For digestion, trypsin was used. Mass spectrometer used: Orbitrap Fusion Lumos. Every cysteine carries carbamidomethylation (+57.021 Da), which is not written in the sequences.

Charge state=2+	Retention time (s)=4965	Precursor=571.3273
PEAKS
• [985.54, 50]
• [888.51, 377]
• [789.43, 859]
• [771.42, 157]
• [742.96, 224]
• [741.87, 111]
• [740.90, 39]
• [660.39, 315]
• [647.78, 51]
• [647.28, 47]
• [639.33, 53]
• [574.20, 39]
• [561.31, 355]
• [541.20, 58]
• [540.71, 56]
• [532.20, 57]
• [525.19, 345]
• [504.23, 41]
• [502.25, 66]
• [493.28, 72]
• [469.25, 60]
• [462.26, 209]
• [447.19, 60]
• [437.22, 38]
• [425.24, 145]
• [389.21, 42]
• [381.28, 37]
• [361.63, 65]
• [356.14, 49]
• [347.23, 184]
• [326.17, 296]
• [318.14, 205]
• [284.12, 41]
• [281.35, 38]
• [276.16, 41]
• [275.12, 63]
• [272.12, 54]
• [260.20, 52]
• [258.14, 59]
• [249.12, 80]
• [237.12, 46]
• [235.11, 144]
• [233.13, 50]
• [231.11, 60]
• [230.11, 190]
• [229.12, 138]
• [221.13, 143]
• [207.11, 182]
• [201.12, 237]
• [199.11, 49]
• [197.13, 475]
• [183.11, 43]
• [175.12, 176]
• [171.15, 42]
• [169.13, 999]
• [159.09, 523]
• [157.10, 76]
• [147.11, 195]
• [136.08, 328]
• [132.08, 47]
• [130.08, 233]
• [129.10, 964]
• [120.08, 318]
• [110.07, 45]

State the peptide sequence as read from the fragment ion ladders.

In neutral form, the 2+ precursor at m/z 571.3273 has a mass of 1140.640 Da.

y series, read from the C-terminus, beginning at water plus a proton (19.018):
y1 147.11: +128.09 = K
y2 260.20: +113.09 = L/I
y3 347.23: +87.03 = S
y4 462.26: +115.03 = D
y6 660.39: +198.13 = perhaps V + V
y7 789.43: +129.04 = E
y8 888.51: +99.08 = V
The last y ion falls 253.14 short of MH+, which corresponds to a gap, perhaps P + R

So far the sequence reads [253.14]VE[198.13]DSLK, with masses in place of the unread parts. Mass does not tell L from I, so L stands for either.

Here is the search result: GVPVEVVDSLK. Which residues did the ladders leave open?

253.14 = GVP (calculated 253.143)
198.13 = VV (calculated 198.137)
Total: 1140.639 Da calculated, 1140.640 Da from the precursor.

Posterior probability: 99%
Fragment annotation: 129.10 -> a2; 147.11 -> y1; 157.10 -> b2; 260.20 -> y2; 326.17 -> internal PVE; 347.23 -> y3; 425.24 -> internal VPVE; 462.26 -> y4; 493.28 -> y9 2+; 639.33 -> internal PVEVVD; 660.39 -> y6; 771.42 -> y7-H2O; 789.43 -> y7; 888.51 -> y8